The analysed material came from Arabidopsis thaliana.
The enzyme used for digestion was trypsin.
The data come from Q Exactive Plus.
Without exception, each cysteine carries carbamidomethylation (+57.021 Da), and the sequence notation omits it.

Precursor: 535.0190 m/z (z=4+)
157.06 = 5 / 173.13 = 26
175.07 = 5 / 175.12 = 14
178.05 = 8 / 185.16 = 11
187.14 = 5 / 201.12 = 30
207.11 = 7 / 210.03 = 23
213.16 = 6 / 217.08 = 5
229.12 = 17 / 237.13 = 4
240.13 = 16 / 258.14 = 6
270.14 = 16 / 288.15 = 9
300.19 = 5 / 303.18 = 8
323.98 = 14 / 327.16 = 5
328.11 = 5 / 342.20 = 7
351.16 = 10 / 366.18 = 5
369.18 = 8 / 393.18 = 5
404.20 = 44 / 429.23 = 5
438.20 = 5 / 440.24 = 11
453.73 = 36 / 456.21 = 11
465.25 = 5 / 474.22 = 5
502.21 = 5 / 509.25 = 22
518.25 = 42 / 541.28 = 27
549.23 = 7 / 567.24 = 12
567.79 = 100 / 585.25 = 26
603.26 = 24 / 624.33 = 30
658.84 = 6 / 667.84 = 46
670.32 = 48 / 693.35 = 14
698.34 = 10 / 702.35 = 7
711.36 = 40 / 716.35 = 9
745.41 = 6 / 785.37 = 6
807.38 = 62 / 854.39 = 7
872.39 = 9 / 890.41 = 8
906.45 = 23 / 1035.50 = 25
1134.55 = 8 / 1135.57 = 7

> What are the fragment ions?
y1 +R at 175.12, y2 +Q at 303.18, y3 +H at 440.24, y4 +T at 541.28, y5 +E at 670.32, y6 +H at 807.38, y6^2 at 404.20, y7 +V at 906.45, y7^2 at 453.73, y8 +E at 1035.50, y8^2 at 518.25, y9 +V at 1134.55, y9^2 at 567.79, y10^2 +L at 624.33, y11^2 +S at 667.84, y12^2 +S at 711.36, b2 +EK at 258.14, b4 +ES at 474.22, b5 +E at 603.26, b6 +L at 716.35, b8 +SS at 890.41, y8-H2O^2 at 509.25, y11-H2O^2 at 658.84, y12-H2O^2 at 702.35, b2-H2O at 240.13, b3-H2O at 369.18, b4-H2O at 456.21, b5-H2O at 585.25, b6-H2O at 698.34, b7-H2O at 785.37, b7-H2O^2 at 393.18, int(SS-H2O) at 157.06, int(LS-CO) at 173.13, int(SS) at 175.07, int(LV-CO) at 185.16, int(LS) at 201.12, int(LV) at 213.16, int(ES) at 217.08, int(VE) at 229.12, int(VH) at 237.13, int(LSS-H2O) at 270.14, int(LSS) at 288.15, int(SLV) at 300.19, int(LVE) at 342.20, int(EVH) at 366.18, int(SLVE) at 429.23, int(VEVH) at 465.25

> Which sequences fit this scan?
EKESELSSLVEVHETHQR
Confidence: 0.99
Other candidates: none close

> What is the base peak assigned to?
m/z 567.79 is due to y9^2, that is, the last 9 residues (VEVHETHQR), charge 2+.

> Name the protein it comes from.
COP1-interactive protein 1 (CIP1, F4JZY1), residues 502 to 519; it is shared, with other genes numbering 4.

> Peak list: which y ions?
y1, y2, y3, y4, y5, y6, y7, y8, y9, y10, y11 and y12.